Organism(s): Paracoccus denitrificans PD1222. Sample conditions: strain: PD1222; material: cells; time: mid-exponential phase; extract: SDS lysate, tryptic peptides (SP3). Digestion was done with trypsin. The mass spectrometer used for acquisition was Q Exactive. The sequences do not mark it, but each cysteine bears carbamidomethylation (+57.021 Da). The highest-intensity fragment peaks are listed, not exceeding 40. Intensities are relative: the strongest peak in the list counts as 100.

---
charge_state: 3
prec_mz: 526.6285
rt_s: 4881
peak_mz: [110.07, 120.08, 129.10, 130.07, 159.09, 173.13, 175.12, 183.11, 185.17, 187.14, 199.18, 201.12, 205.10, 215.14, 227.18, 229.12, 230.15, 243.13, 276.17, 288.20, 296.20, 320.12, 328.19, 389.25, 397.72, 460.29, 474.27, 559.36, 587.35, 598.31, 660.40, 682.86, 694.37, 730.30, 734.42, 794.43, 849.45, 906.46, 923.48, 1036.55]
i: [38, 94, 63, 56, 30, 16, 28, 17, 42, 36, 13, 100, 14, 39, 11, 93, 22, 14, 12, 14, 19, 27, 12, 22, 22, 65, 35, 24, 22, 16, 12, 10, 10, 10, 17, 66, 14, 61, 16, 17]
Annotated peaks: y(5) 598.31, y(7) +PV 794.43, y(7)++ 397.72, y(8) +E 923.48, y(9) +L 1036.55, b(2) +VE 229.12, b(3) +V 328.19, y(1)-H2O 129.10, a(2) 201.12, immonium H 110.07, immonium W 159.09
Matches:
* VEVTLLEPVAHGWK - 0.90
Calculated monoisotopic mass: 1576.8613 Da | Precursor mass error: +1.5 ppm | Matched intensity: 38% | Bond coverage: 6 of 13 | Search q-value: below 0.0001 | From protein: S-adenosylmethionine:tRNA ribosyltransferase-isomerase (queA, A1AZN2) | Residues: 91-104 | Protein's organism: Paracoccus denitrificans | Neutral mass: 1576.864 Da
Likely interfering peptide: NMEHFAWTVALTR, 3+, precursor 525.93. Ions: y(1) 175.12, y(2) 276.17, y(3) 389.25, y(4) 460.29, y(5) 559.36, y(6) 660.40, b(6) 730.30